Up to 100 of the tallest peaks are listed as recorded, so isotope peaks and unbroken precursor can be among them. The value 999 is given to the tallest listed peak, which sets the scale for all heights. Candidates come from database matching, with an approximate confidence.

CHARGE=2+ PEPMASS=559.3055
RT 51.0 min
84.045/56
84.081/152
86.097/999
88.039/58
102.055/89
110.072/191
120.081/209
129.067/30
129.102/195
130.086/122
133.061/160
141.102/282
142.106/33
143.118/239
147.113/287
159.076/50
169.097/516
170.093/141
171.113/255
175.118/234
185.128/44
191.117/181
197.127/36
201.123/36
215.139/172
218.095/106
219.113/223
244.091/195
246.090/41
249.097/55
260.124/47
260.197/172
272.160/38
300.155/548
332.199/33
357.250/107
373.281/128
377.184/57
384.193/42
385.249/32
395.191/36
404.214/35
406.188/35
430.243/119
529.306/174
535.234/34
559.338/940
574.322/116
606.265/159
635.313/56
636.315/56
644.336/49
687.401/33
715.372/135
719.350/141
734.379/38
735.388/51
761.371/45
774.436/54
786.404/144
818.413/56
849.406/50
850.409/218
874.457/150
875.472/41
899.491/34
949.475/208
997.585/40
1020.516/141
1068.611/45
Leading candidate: AFLAADVPGTR
Certainty: almost certain
Runners-up: nothing close
Molecular formula: C50H80N14O15
Theoretical neutral mass: 1116.5928 Da
Precursor mass error: +3.3 ppm
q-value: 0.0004
Observed mass: 1116.596 Da
Fragment annotation: 86.097: immonium L/I, 88.039: immonium D, 120.081: immonium F, 175.118: y1, 191.117: a2, 219.113: b2, 332.199: b3, 430.243: y4, 529.306: y5, 644.336: y6, 715.372: y7, 786.404: y8, 899.491: y9

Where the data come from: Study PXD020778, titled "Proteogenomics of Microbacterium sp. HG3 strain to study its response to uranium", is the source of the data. The specimen is from Microbacterium sp. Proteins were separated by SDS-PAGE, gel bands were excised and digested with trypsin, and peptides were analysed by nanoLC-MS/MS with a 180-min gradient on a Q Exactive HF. Experimental condition: strain: HG3. Digestion of the proteins employed trypsin. The data come from Q Exactive HF.